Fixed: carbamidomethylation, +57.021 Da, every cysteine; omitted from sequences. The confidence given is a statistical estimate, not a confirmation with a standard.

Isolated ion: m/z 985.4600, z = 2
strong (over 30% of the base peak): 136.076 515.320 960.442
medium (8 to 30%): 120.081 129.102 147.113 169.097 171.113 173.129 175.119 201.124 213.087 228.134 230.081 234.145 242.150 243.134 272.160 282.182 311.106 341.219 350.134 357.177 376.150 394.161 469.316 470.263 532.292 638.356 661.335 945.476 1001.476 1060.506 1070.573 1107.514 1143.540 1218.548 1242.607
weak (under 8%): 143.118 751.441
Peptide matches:
  ETYLEVQFPSDHEFTK, probability 90%
Intensity explained: 30%
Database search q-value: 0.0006
Neutral mass: 1968.905 Da
Interpreted peaks: {"120.08": "immonium F", "129.10": "y1-H2O", "136.08": "immonium Y", "147.11": "y1", "213.09": "b2-H2O", "357.18": "int EVQ", "376.15": "b3-H2O", "394.16": "b3", "470.26": "int LEVQ", "661.34": "y5", "960.44": "y8", "1218.55": "y10-NH3"}

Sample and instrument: Organisms in this study: Spodoptera frugiperda and Trichoplusia ni. Conditions of this sample: strain: Sf21; material: cells; extract: tryptic peptides, high pH reversed-phase prefractionated; method: MaxQuant Andromeda peak list, HCD FTMS. The protease used was trypsin. Multiply charged fragments may be listed at their singly charged m/z, since the data were charge-deconvoluted.